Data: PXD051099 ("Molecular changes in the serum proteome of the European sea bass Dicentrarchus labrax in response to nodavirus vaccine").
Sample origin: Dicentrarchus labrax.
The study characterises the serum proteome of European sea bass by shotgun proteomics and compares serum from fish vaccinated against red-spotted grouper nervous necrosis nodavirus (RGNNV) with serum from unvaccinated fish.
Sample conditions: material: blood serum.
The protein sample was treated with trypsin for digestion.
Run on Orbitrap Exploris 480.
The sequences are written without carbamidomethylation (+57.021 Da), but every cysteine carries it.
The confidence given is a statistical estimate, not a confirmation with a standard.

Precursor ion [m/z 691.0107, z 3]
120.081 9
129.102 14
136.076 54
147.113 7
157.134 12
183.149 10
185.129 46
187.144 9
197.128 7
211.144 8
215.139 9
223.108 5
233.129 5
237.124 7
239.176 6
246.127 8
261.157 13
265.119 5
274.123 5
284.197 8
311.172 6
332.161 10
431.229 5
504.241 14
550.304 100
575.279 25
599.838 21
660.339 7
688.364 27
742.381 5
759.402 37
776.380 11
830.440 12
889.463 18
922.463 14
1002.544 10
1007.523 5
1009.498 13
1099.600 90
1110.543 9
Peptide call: LTNPYAVAMTSYALANENK (confidence 99%)
Modified residues: none
Error: +0.5 ppm
Explained intensity: 43%
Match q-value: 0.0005
Observed mass: 2070.010 Da
Stretches of unproven order: L1-T2, N3-A6, Y12-A13, N16-E17
Ions assigned:
129.10: y1-H2O
136.08: immonium Y
147.11: y1
187.14: a2
197.13: b2-H2O
215.14: b2
261.16: y2
311.17: b3-H2O
332.16: internal-PYA
431.23: internal-PYAV
504.24: y4
575.28: y5
660.34: b6
688.36: y6
742.38: b7-NH3
759.40: b7
830.44: b8
922.46: y8
1009.50: y9
1110.54: y10